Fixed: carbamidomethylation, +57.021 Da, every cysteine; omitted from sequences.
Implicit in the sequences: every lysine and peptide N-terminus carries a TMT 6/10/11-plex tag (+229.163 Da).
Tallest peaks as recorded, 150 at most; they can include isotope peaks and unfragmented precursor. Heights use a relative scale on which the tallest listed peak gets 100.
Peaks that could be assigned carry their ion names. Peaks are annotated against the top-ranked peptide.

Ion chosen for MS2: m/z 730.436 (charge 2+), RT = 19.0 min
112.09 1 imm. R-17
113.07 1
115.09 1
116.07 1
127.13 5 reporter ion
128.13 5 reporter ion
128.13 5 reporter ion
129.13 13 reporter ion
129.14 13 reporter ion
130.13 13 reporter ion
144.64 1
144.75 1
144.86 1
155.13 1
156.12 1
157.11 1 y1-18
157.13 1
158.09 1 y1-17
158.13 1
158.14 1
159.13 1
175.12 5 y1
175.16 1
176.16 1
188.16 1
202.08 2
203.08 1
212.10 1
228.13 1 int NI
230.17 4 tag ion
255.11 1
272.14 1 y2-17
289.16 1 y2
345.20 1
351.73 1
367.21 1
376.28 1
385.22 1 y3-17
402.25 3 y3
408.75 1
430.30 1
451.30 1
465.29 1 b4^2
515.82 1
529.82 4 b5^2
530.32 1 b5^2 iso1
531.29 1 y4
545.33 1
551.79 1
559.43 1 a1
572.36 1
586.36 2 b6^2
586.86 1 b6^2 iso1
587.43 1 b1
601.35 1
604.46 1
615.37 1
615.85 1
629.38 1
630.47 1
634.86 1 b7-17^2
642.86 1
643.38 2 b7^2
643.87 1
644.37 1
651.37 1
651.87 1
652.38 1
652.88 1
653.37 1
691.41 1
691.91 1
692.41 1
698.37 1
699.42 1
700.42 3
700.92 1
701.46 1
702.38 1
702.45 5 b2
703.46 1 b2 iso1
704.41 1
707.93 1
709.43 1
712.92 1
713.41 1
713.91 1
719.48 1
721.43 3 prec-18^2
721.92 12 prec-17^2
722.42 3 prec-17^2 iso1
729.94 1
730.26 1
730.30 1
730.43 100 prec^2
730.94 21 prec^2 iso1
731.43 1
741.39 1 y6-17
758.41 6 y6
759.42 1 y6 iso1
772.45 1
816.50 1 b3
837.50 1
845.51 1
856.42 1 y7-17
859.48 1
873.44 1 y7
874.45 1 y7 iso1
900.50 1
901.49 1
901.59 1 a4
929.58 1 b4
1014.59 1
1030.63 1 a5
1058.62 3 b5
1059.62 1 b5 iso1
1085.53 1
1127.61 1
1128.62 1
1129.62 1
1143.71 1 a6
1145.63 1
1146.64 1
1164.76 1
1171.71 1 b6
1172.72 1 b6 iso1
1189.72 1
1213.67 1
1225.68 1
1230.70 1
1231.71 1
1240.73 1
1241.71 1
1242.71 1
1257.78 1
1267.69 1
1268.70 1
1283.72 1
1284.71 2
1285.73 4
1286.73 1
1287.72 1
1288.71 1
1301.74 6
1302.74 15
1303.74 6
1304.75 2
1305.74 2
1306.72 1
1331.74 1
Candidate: KN[+0.9840]NIELNR 99%
Modifications: deamidation on N2; Matched intensity: 75%; Residues the ladder does not order: none

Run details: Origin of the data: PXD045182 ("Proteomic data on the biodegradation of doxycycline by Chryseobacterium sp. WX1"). Sampled organism(s): Chryseobacterium sp. P567. Recorded for this sample: strain: WX1; material: cells; time: 24 h; medium: doxycycline degradation medium. Protease for the digest: trypsin. Tandem mass spectra were obtained on Orbitrap Exploris 480 by means of HCD fragmentation.